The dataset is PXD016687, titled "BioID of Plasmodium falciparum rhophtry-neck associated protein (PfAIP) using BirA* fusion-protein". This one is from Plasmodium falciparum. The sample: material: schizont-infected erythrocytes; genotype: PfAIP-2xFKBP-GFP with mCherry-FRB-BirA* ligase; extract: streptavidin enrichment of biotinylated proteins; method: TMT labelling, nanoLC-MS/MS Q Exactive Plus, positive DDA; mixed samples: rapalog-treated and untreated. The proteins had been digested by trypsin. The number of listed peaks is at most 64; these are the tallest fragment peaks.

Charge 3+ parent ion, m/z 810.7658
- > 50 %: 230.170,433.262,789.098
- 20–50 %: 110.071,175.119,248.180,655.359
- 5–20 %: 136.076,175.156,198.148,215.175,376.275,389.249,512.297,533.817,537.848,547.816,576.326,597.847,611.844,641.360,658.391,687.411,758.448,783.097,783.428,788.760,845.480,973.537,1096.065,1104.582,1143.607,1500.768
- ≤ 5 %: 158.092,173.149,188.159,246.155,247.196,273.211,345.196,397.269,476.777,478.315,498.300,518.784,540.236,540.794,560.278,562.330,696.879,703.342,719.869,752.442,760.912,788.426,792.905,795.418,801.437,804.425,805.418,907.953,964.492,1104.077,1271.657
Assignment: [+229.1629]-YK[+229.1629]N[+0.9840]SAAGASM[+15.9949]QSAANITLR with an M+1 precursor
Confidence: 90%
Chemical formula: C97[13C]8H175N27[15N]2O34S
Monoisotopic mass: 2428.2786 Da
Explained intensity: 58%
Bond coverage: 13 of 18
From protein: Pyruvate kinase (PF3D7_0626800, C6KTA4)
Neutral mass: 2429.276 Da (M+1 peak)
Residues the ladder does not order: Y1-N3, A14-I16, T17-L18
Peak annotations: 789.10 = precursor-CH4SO³⁺; 230.17 = cleaved tag; 433.26 = b3²⁺; 175.12 = y1; 655.36 = b9²⁺; 576.33 = b7²⁺; 611.84 = b8²⁺; 512.30 = b5²⁺; 845.48 = y8; 547.82 = b6²⁺; 1500.77 = y16-CH4SO; 758.45 = y7; 973.54 = y9; 389.25 = y3; 136.08 = imm. Y; 1143.61 = y11-CH4SO; 687.41 = y6; 476.78 = b4²⁺; 158.09 = y1-NH3; 804.43 = precursor-H2O³⁺; 719.87 = b10-H2O²⁺; 792.91 = b11²⁺